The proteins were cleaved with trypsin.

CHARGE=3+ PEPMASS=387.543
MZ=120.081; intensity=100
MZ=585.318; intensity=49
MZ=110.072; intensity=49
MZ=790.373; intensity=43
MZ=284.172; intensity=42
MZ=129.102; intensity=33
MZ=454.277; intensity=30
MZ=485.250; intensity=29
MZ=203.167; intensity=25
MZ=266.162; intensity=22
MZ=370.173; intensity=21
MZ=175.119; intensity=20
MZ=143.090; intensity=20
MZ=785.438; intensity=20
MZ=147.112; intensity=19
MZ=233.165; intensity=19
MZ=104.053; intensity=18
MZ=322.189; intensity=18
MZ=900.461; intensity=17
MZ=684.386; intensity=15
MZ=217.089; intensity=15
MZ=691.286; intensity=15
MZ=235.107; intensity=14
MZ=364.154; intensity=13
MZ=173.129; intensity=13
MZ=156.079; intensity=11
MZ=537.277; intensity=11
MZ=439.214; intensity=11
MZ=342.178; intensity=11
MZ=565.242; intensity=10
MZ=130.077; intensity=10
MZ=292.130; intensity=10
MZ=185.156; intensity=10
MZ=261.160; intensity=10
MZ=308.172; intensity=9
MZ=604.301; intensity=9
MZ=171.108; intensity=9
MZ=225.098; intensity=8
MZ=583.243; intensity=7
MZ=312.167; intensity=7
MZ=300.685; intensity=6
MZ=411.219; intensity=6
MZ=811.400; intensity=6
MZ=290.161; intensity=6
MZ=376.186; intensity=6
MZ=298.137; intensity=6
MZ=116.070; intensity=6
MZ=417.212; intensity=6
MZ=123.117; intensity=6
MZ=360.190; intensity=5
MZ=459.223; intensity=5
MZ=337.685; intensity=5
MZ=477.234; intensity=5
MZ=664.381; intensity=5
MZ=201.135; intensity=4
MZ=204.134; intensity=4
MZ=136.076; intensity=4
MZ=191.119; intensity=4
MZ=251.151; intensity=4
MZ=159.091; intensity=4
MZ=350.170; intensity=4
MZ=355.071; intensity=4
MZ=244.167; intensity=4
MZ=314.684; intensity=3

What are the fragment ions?
y1 +K	147.112
y2 +H	284.172
y4 +GI	454.277
y5 +M	585.318
y6 +V	684.386
y7 +T	785.438
y8 +D	900.461
b2 +IF	261.160
b3 +D	376.186
b4 +T	477.234
y1-H2O	129.102
y2-H2O	266.162
b4-H2O	459.223
a2	233.165
int. IH	251.151
int. GIH	308.172
int. MGIH	439.214
immonium M	104.053
immonium H	110.072
immonium F	120.081

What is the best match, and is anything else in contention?
IFDTVMGIHK - 99%

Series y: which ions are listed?
y1, y2, y4, y5, y6, y7 and y8.

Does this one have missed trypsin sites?
No.